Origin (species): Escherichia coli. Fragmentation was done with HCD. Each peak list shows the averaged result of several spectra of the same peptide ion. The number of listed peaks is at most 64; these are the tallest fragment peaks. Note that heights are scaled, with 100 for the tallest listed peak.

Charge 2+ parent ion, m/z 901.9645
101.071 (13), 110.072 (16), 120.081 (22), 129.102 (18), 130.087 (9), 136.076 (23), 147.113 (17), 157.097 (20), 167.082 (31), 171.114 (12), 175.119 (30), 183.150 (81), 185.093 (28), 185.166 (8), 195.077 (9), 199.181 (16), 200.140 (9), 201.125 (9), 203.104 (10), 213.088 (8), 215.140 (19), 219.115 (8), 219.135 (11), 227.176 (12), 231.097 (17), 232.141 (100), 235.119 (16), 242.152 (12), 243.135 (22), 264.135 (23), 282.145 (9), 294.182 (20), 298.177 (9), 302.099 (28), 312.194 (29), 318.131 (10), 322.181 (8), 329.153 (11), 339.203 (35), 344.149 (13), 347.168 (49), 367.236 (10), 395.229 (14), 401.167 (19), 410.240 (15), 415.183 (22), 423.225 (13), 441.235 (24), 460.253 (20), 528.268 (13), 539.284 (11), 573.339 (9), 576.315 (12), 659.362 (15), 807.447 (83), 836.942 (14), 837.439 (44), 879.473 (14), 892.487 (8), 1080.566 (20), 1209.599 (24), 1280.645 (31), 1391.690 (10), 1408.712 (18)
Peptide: PSPIQAEC(cam)IPHLLN(deam)GR
Reliability: 0.99
Modifications: carbamidomethylation on C8 and deamidation on N14
Formula: C78H127N23O24S
Calculated monoisotopic mass: 1801.9145 Da
Cleavages seen: 12 of 15
Assignments: 101.071 (Q immonium), 110.072 (H immonium), 157.097 (a2), 167.082 (b2-H2O), 175.119 (y1), 185.093 (b2), 199.181 (int LL-CO), 227.176 (int LL), 232.141 (y2), 235.119 (int PH), 242.152 (int IQ), 264.135 (b3-H2O), 282.145 (b3), 298.177 (int SPI), 329.153 (y3-H2O), 339.203 (int PIQ), 347.168 (y3), 367.236 (a4), 395.229 (b4), 410.240 (int PIQA), 460.253 (y4), 539.284 (int PIQAE), 573.339 (y5), 576.315 (b6-H2O), 807.447 (y7), 1080.566 (y9), 1209.599 (y10), 1280.645 (y11), 1408.712 (y12)